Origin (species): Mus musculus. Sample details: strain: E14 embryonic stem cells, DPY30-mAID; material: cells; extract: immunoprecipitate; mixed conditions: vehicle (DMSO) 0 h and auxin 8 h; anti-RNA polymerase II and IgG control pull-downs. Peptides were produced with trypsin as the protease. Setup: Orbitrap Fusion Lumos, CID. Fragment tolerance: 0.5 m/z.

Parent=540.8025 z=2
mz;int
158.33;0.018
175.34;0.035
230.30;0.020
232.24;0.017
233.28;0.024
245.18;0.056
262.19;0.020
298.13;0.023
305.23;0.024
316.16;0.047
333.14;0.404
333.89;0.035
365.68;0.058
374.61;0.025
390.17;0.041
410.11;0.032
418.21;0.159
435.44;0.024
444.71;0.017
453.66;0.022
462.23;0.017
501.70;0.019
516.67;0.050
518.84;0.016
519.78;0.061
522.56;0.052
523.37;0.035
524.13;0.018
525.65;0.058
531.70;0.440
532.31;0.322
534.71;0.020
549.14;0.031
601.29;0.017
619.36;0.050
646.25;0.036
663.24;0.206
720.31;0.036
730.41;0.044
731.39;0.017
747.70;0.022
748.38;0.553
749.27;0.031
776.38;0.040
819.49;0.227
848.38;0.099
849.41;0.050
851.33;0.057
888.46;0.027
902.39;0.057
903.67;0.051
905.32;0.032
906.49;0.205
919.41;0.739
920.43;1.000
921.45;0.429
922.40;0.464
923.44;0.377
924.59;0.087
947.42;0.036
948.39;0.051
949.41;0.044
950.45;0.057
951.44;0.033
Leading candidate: [+304.2071]-INSEASR
Est. probability: 99%
Elemental formula: C38[13C]7H78N12[15N]2O16
Error: +0.8 ppm
Protein: PIH1 domain-containing protein 1 (Pih1d1, Q9CQJ2)
Organism: Mus musculus
Annotated peaks: y2-NH3+ (245.18); y2+ (262.19); y3-NH3+ (316.16); y3+ (333.14); b1+ (418.21); precursor-H2O++ (531.70); y5+ (549.14); b3-H2O+ (601.29); b3+ (619.36); y6-NH3+ (646.25); y6+ (663.24); b4-H2O+ (730.41); b4+ (748.38); b4+ isotope (749.27); b5+ (819.49); b6-H2O+ (888.46); b6+ (906.49)